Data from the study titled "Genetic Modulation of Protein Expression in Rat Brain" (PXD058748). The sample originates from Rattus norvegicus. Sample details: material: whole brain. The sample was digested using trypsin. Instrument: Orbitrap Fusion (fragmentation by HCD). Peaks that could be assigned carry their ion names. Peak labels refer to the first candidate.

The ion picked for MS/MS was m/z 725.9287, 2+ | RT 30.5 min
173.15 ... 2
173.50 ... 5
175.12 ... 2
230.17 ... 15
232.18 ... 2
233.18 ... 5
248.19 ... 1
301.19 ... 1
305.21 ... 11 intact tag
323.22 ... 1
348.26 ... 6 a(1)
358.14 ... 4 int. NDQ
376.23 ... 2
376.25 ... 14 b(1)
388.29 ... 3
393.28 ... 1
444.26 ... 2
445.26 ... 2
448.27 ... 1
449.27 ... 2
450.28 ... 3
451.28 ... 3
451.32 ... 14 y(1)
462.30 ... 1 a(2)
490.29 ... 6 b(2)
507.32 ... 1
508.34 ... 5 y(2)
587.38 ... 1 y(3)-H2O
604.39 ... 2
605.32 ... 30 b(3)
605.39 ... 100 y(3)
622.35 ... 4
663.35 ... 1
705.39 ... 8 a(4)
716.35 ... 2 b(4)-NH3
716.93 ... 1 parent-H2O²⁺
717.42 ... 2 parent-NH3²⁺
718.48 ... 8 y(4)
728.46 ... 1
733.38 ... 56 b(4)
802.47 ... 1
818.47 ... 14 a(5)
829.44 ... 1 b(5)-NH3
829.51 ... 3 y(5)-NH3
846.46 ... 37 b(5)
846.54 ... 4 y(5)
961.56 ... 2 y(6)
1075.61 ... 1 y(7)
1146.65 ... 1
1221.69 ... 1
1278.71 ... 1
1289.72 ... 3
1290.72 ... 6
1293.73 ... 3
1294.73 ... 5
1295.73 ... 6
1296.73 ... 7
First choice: [TMTpro]-ANDQIPGK[TMTpro], 99%
Mods: a TMTpro tag on the N-terminus and a TMTpro tag on K8
Formula: C51[13C]14H109N13[15N]4O19
Mass error: -0.6 ppm
Matched intensity: 77%
Backbone bonds with an ion: 7 of 7
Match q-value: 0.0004
Neutral mass: 1449.843 Da
Residues the ladder does not order: none